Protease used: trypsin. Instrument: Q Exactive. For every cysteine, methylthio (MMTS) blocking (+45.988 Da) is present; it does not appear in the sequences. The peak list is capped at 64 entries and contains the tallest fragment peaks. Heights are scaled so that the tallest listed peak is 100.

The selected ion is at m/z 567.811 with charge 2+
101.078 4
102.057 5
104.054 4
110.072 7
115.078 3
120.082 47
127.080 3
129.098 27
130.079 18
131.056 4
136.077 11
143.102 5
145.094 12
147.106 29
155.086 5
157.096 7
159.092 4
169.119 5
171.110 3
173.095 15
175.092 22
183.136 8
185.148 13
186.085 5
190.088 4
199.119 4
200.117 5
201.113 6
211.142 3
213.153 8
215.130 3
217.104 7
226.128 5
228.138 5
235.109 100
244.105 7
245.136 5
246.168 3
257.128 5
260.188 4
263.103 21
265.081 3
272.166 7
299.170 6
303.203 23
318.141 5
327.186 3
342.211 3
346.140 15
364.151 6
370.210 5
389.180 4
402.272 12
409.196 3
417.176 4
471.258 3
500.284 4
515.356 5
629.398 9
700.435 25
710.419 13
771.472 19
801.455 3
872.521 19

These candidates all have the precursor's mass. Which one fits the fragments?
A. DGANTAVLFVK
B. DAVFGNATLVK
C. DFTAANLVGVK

The answer is C, DFTAANLVGVK.

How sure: very strong
Peak labels: a2 at 235.11, immonium F at 120.08, y7 at 700.44, y3 at 303.20, b2 at 263.10, y8 at 771.47, y9 at 872.52, b3-H2O at 346.14, y4 at 402.27, y6 at 629.40, int VG at 157.10, int ANL at 299.17, b3 at 364.15, int AANL at 370.21, y5 at 515.36, b4-H2O at 417.18, y7-NH3 2+ at 342.21